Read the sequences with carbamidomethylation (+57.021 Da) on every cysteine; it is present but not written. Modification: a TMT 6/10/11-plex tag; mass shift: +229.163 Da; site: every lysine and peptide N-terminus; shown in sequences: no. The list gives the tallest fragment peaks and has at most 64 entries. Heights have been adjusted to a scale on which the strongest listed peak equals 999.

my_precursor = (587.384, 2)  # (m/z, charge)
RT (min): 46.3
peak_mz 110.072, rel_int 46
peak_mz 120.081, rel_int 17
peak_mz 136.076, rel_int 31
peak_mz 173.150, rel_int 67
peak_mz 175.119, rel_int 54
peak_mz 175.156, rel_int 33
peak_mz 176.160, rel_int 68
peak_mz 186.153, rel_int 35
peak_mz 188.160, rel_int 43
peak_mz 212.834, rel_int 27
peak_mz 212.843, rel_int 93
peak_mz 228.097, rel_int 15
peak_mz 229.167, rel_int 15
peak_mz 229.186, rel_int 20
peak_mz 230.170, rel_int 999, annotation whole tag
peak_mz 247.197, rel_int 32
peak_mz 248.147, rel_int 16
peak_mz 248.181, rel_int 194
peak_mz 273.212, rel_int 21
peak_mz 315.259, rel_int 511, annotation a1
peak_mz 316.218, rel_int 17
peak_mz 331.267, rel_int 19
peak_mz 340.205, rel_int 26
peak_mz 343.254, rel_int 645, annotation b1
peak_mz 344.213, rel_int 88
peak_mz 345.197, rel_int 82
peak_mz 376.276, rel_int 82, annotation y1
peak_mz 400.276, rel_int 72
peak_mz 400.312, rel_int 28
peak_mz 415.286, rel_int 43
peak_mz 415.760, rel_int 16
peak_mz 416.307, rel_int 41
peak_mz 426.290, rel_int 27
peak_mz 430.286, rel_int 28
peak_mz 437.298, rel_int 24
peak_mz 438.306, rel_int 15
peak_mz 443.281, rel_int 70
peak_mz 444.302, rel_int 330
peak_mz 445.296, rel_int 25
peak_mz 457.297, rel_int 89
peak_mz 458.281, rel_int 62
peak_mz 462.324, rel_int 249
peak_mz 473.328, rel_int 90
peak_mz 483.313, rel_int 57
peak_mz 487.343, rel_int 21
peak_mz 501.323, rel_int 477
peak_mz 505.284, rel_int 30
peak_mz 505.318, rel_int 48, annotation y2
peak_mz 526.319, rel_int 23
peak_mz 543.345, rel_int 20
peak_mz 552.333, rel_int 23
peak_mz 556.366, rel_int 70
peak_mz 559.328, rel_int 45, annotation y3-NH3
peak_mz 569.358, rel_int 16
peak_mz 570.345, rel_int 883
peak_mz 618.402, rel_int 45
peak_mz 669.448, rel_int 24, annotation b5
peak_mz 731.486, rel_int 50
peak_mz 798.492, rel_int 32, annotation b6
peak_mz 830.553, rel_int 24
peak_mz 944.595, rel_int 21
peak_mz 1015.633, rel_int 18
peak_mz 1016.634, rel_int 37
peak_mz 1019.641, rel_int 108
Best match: LAIAAEK, 40%
Precursor neutral mass: 1172.753 Da

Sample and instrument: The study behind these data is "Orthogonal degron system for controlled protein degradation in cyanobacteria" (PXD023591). Species sampled: Synechococcus elongatus PCC 7942 = FACHB-805. Conditions of this sample: strain: PCC 7942; method: TMT labelling, nanoLC-MS/MS Q Exactive HF-X, HCD DDA; mixed conditions: uninduced, 2 h induced, 4 h induced degron system (3 replicates each). Digestion: trypsin.